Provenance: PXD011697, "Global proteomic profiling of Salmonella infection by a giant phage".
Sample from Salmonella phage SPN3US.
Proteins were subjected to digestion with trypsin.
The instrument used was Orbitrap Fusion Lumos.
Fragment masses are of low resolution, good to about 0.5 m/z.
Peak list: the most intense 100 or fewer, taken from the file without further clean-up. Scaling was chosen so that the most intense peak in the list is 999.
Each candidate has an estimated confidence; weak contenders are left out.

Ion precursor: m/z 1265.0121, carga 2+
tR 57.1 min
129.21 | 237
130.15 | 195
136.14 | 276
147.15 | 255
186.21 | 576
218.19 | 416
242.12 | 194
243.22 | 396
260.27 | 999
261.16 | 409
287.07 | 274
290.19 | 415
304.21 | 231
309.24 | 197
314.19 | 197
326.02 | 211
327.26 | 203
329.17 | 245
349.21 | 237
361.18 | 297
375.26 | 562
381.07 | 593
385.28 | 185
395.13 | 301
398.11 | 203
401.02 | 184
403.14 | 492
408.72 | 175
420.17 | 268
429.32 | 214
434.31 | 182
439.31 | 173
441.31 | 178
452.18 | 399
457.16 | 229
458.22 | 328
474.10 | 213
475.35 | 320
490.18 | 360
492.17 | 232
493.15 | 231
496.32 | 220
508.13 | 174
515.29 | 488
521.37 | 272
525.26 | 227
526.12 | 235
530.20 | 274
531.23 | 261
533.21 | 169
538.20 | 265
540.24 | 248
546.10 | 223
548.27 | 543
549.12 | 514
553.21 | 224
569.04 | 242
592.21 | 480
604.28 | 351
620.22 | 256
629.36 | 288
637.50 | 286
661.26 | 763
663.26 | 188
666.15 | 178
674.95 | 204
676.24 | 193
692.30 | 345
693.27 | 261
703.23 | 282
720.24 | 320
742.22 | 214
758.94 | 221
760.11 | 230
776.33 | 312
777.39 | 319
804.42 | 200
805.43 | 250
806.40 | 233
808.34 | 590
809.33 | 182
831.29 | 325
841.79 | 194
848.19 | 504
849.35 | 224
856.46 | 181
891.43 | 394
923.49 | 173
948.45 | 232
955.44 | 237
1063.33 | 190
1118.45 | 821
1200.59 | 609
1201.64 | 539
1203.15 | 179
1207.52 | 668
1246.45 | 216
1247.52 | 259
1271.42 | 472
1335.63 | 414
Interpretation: GQGC(+57.02)YATGAGTGIGC(+57.02)YM(+15.99)M(+15.99)GNDDLK, 99%
Monoisotopic mass: 2528.0076 Da; Precursor mass error: +0.8 ppm; Share of listed intensity explained: 32%; Backbone bonds with an ion: 15 of 23; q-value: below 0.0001; Precursor neutral mass: 2528.010 Da
Fragment matches: 147.15 -> y1 +K; 260.27 -> y2 +L; 375.26 -> y3 +D; 490.18 -> y4 +D; 604.28 -> y5 +N; 661.26 -> y6 +G; 808.34 -> y7 +M(+15.99); 955.44 -> y8 +M(+15.99); 1118.45 -> y9 +Y; 1335.63 -> y11 +GC(+57.02); 186.21 -> b2 +GQ; 243.22 -> b3 +G; 403.14 -> b4 +C(+57.02); 637.50 -> b6 +YA; 923.49 -> b10; 129.21 -> y1-H2O; 242.12 -> y2-H2O; 385.28 -> b4-H2O; 548.27 -> b5-H2O; 620.22 -> b6-NH3; 720.24 -> b7-H2O; 777.39 -> b8-H2O; 538.20 -> a5; 136.14 -> Y immonium; 809.33 -> y7 M+1